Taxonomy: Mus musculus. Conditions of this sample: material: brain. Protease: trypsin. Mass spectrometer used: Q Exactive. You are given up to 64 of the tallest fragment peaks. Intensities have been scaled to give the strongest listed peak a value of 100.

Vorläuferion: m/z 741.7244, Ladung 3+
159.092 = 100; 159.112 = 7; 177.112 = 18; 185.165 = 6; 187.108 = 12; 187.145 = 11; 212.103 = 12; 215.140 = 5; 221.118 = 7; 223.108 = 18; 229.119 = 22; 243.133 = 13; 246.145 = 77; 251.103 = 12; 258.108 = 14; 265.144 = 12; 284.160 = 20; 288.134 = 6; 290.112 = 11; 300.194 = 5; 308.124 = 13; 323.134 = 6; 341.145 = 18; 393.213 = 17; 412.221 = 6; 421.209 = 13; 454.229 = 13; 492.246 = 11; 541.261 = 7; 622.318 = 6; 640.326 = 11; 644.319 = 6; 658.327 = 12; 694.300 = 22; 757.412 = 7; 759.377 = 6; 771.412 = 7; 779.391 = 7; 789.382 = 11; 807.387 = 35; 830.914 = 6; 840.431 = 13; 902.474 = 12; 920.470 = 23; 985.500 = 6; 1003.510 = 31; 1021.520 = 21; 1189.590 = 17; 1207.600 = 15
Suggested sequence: YSGLASDLLTWIEQTISVLN
Probability: 99%
Modifications: none; Molecular formula: C101H159N23O33; Error: +1.9 ppm; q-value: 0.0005; Species: Mus musculus; Residues whose order the peaks leave open: Y1-S2, S6-D7, I12-V18, L19-N20
Identified fragments: {"246.145": "y2+", "251.103": "b2+", "308.124": "b3+", "421.209": "b4+", "492.246": "b5+", "694.300": "b7+", "807.387": "b8+", "920.470": "b9+", "1021.520": "b10+", "1207.600": "b11+", "229.119": "y2-NH3+", "757.412": "y7-NH3+", "290.112": "b3-H2O+", "789.382": "b8-H2O+", "1003.510": "b10-H2O+", "1189.590": "b11-H2O+", "223.108": "a2+", "393.213": "a4+", "779.391": "a8+", "159.112": "int(SV-CO)", "187.108": "int(SV)", "187.145": "int(LT-CO)", "215.140": "int(LT)", "243.133": "int(IE)", "258.108": "int(EQ)", "288.134": "int(TW)", "300.194": "int(ISV)", "159.092": "imm W"}